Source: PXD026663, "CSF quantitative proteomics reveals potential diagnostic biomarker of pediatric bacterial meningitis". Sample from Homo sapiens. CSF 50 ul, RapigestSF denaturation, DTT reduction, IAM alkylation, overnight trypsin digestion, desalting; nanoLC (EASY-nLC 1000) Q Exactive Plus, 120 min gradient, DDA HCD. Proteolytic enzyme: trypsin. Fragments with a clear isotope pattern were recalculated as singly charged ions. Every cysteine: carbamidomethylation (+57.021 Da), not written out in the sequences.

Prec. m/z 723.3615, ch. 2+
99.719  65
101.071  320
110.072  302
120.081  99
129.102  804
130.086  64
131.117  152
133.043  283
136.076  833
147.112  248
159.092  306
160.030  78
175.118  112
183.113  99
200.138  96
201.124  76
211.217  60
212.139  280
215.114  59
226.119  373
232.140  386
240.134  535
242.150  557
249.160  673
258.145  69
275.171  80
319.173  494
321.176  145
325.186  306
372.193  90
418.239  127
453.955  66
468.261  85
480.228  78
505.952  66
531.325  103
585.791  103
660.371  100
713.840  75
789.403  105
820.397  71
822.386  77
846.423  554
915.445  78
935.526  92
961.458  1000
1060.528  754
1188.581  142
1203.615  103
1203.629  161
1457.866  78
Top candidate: GSIQVDGEELVSGR
Posterior probability: 0.90
Modified residues: none; Precursor error: -5.1 ppm; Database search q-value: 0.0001; Organism: Homo sapiens; Precursor neutral mass: 1444.708 Da
Ion assignments: {"101.071": "imm Q", "175.118": "y1", "215.114": "y2-17", "232.140": "y2", "240.134": "b3-18", "258.145": "b3", "319.173": "y3", "418.239": "y4", "531.325": "y5", "585.791": "y11-18^2", "660.371": "y6", "789.403": "y7", "846.423": "y8", "961.458": "y9", "1060.528": "y10", "1188.581": "y11"}